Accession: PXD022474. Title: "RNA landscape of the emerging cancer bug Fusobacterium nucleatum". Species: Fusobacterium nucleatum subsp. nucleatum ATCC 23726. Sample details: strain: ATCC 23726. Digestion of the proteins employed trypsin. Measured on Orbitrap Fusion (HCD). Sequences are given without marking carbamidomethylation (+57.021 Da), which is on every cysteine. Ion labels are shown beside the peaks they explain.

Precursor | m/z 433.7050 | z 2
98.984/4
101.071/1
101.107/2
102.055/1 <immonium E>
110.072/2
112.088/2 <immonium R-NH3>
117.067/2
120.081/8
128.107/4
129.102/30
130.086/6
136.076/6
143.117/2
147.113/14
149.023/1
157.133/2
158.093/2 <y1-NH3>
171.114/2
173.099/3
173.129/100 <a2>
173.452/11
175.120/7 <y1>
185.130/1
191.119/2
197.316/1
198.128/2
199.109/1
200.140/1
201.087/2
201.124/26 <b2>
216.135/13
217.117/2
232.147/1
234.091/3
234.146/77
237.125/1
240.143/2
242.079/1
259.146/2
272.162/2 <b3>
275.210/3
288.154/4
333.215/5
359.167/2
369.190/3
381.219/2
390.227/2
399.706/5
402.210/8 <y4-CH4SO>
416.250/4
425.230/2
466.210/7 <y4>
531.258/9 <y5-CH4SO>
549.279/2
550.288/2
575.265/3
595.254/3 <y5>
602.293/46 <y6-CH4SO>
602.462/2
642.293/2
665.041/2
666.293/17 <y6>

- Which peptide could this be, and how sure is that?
  SIAESM[Oxidation]GR
Match confidence: 90%